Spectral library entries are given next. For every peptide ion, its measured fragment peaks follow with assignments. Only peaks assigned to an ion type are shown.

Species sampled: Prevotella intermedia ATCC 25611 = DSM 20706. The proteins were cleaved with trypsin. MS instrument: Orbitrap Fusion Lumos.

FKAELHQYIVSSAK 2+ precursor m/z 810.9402
120.080 15 imm F
129.102 100 y1-H2O
147.112 32 y1
218.150 34 y2
276.170 24 b2
305.181 23 y3
392.214 48 y4
491.283 22 y5
509.262 11 b8(2+)
516.778 12 y9(2+)
542.271 11 LHQY internal
565.802 12 b9(2+)
589.334 13 b5
604.368 18 y6
673.359 45 y12(2+)
673.861 58 y12(2+) 13C
726.394 20 b6
737.410 13 y13(2+)
737.907 21 y13(2+) 13C
767.429 23 y7
802.431 16 parent-NH3(2+)
854.448 15 b7
878.466 11 y8-NH3
895.490 25 y8
896.488 28 y8 13C
1017.510 20 b8
1032.546 66 y9
1130.596 31 b9
1145.633 25 y10
1229.667 18 b10
1274.681 30 y11
1345.711 34 y12
1346.714 54 y12 13C
Estimated confidence: high

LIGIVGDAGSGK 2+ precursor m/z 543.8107
86.097 60 imm L/I
129.103 22 y1-H2O
143.119 7 IG-CO internal
147.114 9 y1
157.098 14 VG internal
171.114 5 IG internal
199.182 91 a2
227.177 32 b2
284.199 33 b3
291.168 5 y3
348.190 9 y4
419.228 21 y5
534.255 7 y6
591.278 34 y7
690.347 59 y8
803.434 6 y9
860.453 100 y10
Estimated confidence: high

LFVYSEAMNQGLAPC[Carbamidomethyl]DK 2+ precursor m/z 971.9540
120.080 9 imm F
136.075 6 imm Y
233.165 31 a2
258.091 8 PC[Carbamidomethyl] internal
261.159 48 b2
360.228 12 b3
373.117 7 PC[Carbamidomethyl]D internal
422.170 8 y3
519.223 100 y4
590.260 32 y5
760.366 10 y7
1002.466 8 y9
1133.508 9 y10
1204.546 9 y11
1420.612 8 y13
1421.616 9 y13 13C
1583.669 6 y14
Estimated confidence: high

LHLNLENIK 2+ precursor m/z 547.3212
86.096 23 imm L/I
110.071 23 imm H
129.102 17 y1-H2O
130.086 8 y1-NH3
147.113 20 y1
223.155 29 a2
228.134 9 LN internal
251.150 100 b2
260.197 6 y2
357.177 6 NLE internal
364.234 16 b3
374.239 13 y3
471.219 5 NLEN internal
478.276 6 b4
490.779 57 y8(2+)
503.282 7 y4
591.361 4 b5
616.365 8 y5
720.403 5 b6
730.407 29 y6
834.445 11 b7
843.491 63 y7
Estimated confidence: high